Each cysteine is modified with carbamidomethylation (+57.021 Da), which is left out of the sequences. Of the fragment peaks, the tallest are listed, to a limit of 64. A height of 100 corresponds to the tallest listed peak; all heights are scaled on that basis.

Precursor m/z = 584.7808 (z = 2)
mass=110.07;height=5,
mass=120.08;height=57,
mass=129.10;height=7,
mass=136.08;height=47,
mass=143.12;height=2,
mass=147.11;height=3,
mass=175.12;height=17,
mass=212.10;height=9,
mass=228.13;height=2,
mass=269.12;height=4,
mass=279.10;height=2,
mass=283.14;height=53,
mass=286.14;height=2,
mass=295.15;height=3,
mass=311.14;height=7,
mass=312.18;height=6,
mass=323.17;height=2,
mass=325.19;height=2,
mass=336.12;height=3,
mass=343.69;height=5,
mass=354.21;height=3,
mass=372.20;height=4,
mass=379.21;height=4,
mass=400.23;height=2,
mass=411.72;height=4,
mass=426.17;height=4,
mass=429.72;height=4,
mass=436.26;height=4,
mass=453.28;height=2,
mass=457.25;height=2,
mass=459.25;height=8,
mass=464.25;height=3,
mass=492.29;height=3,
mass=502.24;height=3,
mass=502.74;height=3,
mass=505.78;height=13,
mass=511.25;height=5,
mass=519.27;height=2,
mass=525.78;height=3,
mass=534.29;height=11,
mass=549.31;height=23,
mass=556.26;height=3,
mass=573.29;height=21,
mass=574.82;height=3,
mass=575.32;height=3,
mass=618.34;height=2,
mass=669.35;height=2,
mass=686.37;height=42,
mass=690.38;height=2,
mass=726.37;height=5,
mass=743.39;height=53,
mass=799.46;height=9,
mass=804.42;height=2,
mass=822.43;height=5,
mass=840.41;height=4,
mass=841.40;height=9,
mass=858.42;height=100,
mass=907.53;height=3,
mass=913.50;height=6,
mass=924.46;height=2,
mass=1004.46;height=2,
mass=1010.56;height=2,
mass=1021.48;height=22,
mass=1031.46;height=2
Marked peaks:
ion	m/z
y1	175.12
y2	312.18
y3	459.25
y4	573.29
y5	686.37
y5(2+)	343.69
y6	743.39
y6(2+)	372.20
y7	858.42
y7(2+)	429.72
y8	1021.48
y8(2+)	511.25
b2	311.14
b3	426.17
y2-17	295.15
y4-17	556.26
y5-17	669.35
y6-17	726.37
y7-18	840.41
y7-17	841.40
y8-17	1004.46
y8-18(2+)	502.24
y8-17(2+)	502.74
a2	283.14
int. LN	228.13
int. YD	279.10
int. DGL	286.14
int. YDG	336.12
Imm-H	110.07
Imm-F	120.08
Imm-Y	136.08
Candidates, best first:
1. FYDGLNFHR: very strong, 99%
Chemical formula: C55H73N15O14
Precursor error: +0.8 ppm
Backbone bonds with an ion: 8 of 8
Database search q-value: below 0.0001
Source protein: Peptidyl-prolyl cis-trans isomerase (Fjoh_2191, A5FHU6)
Residues: 51-59
Taxon: Flavobacterium johnsoniae
Residues whose order the peaks leave open: none

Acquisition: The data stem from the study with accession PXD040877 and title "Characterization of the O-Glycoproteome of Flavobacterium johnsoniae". Species sampled: Flavobacterium johnsoniae UW101. Conditions of this sample: strain: UW101; extract: SDS-PAGE gel bands, trypsin digest. Protease used: trypsin. Data acquired on Orbitrap Fusion Lumos.